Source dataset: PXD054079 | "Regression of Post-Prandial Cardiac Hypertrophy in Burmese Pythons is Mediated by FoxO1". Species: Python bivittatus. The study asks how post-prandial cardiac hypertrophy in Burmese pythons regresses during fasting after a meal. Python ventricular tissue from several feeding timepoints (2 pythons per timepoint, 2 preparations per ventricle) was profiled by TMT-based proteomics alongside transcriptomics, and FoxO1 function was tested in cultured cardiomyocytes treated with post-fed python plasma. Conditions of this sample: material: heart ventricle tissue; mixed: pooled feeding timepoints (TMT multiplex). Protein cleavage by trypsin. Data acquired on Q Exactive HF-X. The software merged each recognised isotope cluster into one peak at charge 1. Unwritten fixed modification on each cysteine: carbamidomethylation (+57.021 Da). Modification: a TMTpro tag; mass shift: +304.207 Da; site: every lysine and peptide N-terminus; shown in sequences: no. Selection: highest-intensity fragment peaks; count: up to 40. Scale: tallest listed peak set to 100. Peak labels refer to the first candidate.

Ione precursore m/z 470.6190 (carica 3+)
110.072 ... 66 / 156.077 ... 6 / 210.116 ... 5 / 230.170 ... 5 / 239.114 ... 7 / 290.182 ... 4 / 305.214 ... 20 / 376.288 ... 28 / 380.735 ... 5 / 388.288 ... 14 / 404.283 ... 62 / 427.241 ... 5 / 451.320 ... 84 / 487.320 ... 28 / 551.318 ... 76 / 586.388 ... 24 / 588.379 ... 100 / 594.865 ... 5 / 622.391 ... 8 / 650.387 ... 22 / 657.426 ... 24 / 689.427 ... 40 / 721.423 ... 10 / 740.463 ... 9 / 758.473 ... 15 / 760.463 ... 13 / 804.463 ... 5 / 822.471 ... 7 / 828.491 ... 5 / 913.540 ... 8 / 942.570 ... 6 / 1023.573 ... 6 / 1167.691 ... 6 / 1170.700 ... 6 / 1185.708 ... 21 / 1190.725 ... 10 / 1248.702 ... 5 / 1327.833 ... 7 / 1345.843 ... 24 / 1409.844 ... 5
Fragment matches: 451.320 [y1], 588.379 [y2], 689.427 [y3], 760.463 [y4], 380.735 [y4^2+], 404.283 [b1], 551.318 [b2], 650.387 [b3], 721.423 [b4], 822.471 [b5], 942.570 [y6-CH4SO], 487.320 [b2-CH4SO], 586.388 [b3-CH4SO], 657.426 [b4-CH4SO], 758.473 [b5-CH4SO], 804.463 [b5-H2O], 376.288 [a1], 622.391 [a3], 1409.844 [parent], 239.114 [internal-TH], 110.072 [H immonium], 305.214 [tag ion]
Possible sequences:
#1 VM(ox)VATHK 0.99
Mods: oxidation on M2
Share of listed intensity explained: 81%
Bonds covered: 6 of 6
Protein match: NADH dehydrogenase [ubiquinone] 1 beta subcomplex subunit 7 (NDUFB7, A0A9F2W920)
Position in protein: 38-44
Order not fixed by the main ion series: none